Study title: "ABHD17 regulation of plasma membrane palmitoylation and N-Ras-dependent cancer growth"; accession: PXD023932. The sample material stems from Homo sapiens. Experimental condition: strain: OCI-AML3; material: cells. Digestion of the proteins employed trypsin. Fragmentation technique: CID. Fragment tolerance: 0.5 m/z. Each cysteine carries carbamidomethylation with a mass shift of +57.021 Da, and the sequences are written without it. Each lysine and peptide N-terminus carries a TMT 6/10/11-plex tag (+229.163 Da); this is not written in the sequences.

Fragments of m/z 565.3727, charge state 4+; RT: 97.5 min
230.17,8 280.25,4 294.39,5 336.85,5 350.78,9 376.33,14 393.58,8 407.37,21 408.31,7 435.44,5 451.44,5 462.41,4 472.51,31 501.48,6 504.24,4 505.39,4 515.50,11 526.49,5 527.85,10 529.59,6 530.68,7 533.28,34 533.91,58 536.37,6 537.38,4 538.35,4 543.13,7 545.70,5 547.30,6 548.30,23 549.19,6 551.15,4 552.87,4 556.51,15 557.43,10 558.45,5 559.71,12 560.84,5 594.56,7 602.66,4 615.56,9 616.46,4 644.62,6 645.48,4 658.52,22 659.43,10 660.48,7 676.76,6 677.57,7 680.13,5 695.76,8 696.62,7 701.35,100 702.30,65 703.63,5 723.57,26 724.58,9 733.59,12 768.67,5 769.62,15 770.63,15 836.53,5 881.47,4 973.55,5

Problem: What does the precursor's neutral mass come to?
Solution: It is 2257.462 Da, since (m/z − 1.00728) × 4 gives that value.

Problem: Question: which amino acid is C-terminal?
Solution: Lysine (K).

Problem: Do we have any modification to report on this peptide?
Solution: None.

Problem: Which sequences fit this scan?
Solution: KLLSESAQPLKK
Estimated probability: 99%

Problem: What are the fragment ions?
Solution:
376.33	y1
733.59	y2
472.51	y4^2
615.56	y7^2
680.13	y8^2
723.57	y9^2
836.53	y11^2
350.78	b2^2
407.37	b3^2
515.50	b5^2
594.56	b7^2
658.52	b8^2

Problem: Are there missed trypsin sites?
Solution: 2, C-terminal to K1 and K11.

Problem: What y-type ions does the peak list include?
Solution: y1, y2, y4, y7, y8, y9 and y11.

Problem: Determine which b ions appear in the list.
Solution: b2, b3, b5, b7 and b8.